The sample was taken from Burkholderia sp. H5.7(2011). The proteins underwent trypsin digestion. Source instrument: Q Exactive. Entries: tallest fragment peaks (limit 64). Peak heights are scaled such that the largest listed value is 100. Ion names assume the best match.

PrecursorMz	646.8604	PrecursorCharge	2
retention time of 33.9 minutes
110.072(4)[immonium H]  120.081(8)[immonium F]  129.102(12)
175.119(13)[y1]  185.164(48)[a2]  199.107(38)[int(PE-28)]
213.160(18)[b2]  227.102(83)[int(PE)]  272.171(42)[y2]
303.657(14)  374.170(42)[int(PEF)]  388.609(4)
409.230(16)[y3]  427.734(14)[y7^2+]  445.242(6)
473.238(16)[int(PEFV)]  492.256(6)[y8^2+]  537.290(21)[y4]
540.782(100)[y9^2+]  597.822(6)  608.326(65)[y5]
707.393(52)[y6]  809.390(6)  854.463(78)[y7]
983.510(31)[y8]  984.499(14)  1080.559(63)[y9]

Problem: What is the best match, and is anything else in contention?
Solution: VLPEFVAQHPR
Est. probability: 99%

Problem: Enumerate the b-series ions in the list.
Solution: b2.